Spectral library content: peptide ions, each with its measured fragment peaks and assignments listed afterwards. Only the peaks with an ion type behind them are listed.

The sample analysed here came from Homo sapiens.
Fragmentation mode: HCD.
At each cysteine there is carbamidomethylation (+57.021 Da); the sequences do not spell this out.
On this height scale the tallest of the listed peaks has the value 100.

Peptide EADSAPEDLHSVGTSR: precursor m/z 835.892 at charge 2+
(183.078, 5)[b2-H2O+] (298.107, 7)[b3-H2O+] (316.114, 6)[b3+] (342.131, 7)[int PED] (385.137, 9)[b4-H2O+] (403.150, 5)[b4+] (420.222, 18)[y4+] (474.188, 9)[b5+] (519.290, 6)[y5+] (599.303, 53)[y11++]
(606.329, 25)[y6+] (678.341, 6)[y13++] (735.850, 7)[y14++] (743.387, 21)[y7+] (826.879, 24)[precursor-H2O++] (827.386, 31)[precursor-NH3++] (856.471, 18)[y8+] (1065.460, 6)[b10+] (1100.541, 9)[y10+] (1197.598, 100)[y11+]
Chance of being right: 0.99

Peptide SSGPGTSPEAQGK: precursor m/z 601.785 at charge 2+
(127.086, 28)[int GP-CO] (129.102, 15)[y1-H2O+] (147.076, 10)[a2+] (155.081, 23)[int GP] (157.061, 17)[b2-H2O+] (175.072, 7)[b2+] (204.134, 33)[y2+] (212.102, 14)[int GPG] (214.082, 29)[b3-H2O+] (238.117, 7)[int PGT-H2O]
(256.129, 9)[int PGT] (313.150, 14)[int GPGT] (315.166, 18)[y6++] (332.192, 19)[y3+] (343.161, 9)[int PGTS] (403.231, 20)[y4+] (426.199, 16)[int PEAQ] (477.238, 30)[y10-H2O++] (486.242, 77)[y10++] (505.747, 28)[y11-H2O++]
(514.754, 19)[y11++] (549.262, 8)[y12-H2O++] (592.775, 11)[precursor-H2O++] (629.323, 100)[y6+] (716.355, 89)[y7+] (817.401, 31)[y8+] (874.426, 68)[y9+] (971.475, 28)[y10+] (1028.505, 16)[y11+]
Chance of being right: 0.99